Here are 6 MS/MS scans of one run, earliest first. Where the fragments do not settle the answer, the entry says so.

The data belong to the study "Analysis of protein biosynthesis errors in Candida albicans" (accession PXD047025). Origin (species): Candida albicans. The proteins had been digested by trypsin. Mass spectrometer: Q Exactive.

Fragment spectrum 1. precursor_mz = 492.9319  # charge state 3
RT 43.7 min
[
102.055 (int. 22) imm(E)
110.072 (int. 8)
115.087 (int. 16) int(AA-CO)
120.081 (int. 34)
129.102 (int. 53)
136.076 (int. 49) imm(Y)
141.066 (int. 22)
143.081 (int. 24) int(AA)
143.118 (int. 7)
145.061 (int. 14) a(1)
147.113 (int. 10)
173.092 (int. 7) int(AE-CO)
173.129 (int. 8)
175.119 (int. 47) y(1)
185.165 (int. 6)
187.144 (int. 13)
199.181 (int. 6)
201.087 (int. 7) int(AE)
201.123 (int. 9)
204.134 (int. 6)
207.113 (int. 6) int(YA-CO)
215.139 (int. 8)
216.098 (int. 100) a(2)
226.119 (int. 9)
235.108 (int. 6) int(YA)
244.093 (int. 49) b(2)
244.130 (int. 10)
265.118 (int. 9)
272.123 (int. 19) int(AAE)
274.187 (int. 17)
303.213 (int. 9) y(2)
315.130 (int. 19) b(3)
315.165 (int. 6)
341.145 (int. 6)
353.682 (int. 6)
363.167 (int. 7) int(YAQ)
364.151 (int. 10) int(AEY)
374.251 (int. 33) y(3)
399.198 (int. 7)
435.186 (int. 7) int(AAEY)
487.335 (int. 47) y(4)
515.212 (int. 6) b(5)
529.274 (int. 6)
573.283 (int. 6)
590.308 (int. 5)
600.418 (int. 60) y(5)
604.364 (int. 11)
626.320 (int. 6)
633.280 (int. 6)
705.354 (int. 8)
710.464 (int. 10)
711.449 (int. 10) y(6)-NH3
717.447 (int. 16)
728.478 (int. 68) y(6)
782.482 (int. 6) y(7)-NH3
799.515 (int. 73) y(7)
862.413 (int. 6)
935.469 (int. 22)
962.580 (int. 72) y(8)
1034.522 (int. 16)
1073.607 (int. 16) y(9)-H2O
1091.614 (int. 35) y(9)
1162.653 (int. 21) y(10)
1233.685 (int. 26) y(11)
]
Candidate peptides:
  [Carbamidomethyl]-DAAAEYAQLLAKR, uncertain, 40%
  D[Carbamidomethyl]AAAEYAQLLAKR, outside chance, 30%

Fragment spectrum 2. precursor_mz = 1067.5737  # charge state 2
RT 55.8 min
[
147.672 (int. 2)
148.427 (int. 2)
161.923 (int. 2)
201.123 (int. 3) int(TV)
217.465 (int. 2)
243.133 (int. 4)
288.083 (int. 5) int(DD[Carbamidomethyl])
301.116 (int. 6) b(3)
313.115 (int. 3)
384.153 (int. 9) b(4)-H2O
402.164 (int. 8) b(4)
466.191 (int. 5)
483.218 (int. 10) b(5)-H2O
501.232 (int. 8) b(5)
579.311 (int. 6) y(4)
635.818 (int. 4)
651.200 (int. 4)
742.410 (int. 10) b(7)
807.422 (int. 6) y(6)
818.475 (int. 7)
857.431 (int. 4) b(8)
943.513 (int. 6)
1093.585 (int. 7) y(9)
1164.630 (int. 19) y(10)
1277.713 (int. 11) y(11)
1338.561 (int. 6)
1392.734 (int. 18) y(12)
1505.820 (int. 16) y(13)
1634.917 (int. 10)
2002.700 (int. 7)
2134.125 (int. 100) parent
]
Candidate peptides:
  ANDTVKIDLATGKIDD[Carbamidomethyl]FIK, favoured, 70%

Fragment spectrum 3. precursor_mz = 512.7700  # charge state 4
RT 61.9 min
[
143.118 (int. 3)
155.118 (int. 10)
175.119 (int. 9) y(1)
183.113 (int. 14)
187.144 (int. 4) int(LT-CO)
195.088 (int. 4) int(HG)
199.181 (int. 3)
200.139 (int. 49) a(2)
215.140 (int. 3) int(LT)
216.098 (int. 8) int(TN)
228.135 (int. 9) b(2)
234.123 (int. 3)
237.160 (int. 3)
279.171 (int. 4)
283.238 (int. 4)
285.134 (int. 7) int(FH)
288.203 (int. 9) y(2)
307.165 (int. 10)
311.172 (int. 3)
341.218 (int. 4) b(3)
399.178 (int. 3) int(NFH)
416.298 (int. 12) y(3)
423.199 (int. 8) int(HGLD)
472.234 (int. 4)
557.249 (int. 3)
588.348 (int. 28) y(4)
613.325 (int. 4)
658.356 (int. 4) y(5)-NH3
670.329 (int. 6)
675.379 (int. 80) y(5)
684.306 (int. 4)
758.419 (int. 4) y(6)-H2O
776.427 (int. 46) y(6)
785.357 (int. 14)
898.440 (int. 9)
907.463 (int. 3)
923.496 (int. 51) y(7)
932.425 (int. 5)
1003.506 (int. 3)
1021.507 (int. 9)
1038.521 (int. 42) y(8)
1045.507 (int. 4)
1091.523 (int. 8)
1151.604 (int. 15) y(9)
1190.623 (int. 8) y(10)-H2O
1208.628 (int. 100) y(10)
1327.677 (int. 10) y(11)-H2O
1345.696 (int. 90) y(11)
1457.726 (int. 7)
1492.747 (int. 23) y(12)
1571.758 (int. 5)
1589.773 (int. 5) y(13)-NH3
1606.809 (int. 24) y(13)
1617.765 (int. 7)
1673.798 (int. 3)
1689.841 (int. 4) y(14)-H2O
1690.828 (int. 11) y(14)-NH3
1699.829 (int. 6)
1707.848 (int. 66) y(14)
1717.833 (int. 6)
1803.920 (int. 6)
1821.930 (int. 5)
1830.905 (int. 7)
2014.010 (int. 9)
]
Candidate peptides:
  NLLTNFHGLDFTSD[Carbamidomethyl]KLR, favoured, 70%

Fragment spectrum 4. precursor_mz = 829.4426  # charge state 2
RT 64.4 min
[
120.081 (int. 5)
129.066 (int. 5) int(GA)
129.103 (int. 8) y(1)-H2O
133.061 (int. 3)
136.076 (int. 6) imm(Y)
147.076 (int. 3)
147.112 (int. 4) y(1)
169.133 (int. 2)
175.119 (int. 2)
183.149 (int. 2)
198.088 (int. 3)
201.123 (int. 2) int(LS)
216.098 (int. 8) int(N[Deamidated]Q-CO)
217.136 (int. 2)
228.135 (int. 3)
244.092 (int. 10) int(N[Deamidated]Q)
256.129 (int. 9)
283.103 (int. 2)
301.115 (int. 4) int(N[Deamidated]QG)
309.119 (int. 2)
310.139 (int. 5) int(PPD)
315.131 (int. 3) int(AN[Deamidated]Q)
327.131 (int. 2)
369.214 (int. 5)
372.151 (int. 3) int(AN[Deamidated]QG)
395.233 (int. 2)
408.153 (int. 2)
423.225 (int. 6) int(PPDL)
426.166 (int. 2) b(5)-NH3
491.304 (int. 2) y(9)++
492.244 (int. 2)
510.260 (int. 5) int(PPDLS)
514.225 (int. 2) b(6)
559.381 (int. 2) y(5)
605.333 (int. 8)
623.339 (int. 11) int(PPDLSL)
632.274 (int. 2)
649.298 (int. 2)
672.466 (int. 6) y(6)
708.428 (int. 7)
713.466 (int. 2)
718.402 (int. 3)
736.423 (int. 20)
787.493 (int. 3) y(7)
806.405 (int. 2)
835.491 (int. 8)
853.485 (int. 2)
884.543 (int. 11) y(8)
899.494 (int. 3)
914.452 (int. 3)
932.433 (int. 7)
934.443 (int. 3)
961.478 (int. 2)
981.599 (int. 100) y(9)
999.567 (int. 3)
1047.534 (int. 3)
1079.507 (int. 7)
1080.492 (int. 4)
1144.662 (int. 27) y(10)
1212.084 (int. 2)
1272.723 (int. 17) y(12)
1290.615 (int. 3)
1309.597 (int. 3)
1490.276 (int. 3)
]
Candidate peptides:
  AAN[Deamidated]QGAYPPDLSLIVK, probable, 90%
  AANQ[Deamidated]GAYPPDLSLIVK, outside chance, 5%

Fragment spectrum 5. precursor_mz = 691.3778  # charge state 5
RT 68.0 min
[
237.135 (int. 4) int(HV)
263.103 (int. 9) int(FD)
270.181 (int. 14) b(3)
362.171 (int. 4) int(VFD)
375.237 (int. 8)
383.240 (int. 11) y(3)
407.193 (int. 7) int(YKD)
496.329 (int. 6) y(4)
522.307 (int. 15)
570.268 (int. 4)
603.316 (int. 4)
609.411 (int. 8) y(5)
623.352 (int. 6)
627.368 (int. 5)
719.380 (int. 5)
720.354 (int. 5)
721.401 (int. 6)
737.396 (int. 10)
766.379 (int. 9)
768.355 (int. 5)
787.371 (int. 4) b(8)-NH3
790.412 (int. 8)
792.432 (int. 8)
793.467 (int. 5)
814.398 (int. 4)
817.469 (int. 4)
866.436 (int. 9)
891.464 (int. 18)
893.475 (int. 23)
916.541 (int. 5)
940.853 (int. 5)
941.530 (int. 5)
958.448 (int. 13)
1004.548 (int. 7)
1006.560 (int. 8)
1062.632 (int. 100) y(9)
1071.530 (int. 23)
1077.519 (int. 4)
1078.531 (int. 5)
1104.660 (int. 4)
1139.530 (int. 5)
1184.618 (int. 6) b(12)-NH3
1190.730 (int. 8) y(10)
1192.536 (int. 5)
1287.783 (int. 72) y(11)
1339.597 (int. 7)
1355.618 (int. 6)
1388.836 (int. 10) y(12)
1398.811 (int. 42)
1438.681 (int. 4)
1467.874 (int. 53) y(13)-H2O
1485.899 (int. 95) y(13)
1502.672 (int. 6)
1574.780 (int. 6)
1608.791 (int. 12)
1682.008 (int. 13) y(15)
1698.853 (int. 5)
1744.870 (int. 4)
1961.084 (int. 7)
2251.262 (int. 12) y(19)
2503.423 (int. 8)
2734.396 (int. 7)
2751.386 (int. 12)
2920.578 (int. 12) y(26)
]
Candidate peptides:
  AVVFDTNGGQLVYKDYPVPTPKPNELLIHVK as its M+1 isotope, favoured, 65%
  AVVFDTN[Deamidated]GGQLVYKDYPVPTPKPNELLIHVK, outside chance, 20%

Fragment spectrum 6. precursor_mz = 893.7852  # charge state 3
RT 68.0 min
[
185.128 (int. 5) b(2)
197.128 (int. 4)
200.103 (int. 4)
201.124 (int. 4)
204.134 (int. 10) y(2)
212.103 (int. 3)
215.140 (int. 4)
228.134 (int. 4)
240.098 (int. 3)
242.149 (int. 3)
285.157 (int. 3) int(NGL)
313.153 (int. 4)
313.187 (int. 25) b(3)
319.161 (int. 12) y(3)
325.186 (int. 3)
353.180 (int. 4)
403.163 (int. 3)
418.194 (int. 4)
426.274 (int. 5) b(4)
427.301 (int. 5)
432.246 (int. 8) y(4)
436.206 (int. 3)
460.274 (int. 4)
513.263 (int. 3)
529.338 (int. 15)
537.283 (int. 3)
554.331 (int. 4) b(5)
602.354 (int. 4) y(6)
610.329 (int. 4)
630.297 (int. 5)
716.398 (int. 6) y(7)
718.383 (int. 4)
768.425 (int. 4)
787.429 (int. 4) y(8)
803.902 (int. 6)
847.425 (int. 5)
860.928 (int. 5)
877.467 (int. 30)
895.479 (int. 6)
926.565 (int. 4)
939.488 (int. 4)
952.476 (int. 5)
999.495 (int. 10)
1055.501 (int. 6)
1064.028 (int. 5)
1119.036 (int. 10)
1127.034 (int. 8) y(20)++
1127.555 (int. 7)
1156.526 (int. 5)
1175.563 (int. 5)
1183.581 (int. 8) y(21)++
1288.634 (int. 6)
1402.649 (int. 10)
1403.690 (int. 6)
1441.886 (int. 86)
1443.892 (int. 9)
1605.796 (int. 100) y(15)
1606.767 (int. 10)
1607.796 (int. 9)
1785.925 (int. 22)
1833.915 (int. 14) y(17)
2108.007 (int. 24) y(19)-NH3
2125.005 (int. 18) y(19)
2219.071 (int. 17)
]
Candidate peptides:
  LAQIQQYLDPASRDEYANGLLDGK as its M+1 isotope, secure, 99%